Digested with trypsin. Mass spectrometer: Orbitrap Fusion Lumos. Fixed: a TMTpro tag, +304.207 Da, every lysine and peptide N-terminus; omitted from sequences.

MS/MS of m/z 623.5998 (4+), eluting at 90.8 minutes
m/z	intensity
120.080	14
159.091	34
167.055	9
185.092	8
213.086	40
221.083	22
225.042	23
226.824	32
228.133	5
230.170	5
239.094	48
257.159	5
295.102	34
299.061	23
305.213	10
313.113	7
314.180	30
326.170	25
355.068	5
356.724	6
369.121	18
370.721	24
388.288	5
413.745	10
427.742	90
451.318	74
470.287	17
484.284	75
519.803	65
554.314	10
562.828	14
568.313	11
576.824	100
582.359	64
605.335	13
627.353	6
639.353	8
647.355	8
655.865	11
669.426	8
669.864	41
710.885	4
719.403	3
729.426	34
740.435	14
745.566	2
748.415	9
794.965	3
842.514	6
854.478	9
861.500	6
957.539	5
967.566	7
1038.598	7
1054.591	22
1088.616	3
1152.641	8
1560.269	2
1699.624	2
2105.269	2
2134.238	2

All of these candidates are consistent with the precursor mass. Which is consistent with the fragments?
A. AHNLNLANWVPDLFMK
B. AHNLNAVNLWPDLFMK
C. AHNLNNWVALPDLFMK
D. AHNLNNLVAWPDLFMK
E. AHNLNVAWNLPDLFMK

Result: A, AHNLNLANWVPDLFMK.

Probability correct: 99%
Peak labels:
| m/z | ion |
|---|---|
| 451.32 | y1 |
| 582.36 | y2 |
| 729.43 | y3 |
| 842.51 | y4 |
| 957.54 | y5 |
| 1054.59 | y6 |
| 257.16 | b2(2+) |
| 627.35 | b3 |
| 314.18 | b3(2+) |
| 740.44 | b4 |
| 370.72 | b4(2+) |
| 854.48 | b5 |
| 427.74 | b5(2+) |
| 967.57 | b6 |
| 484.28 | b6(2+) |
| 1038.60 | b7 |
| 519.80 | b7(2+) |
| 1152.64 | b8 |
| 576.82 | b8(2+) |
| 669.86 | b9(2+) |
| 719.40 | b10(2+) |
| 568.31 | b8-NH3(2+) |
| 710.89 | b10-NH3(2+) |
| 185.09 | internal PD-CO |
| 213.09 | internal PD |
| 228.13 | internal NL |
| 326.17 | internal PDL |
| 120.08 | immonium F |
| 159.09 | immonium W |
| 305.21 | tag ion |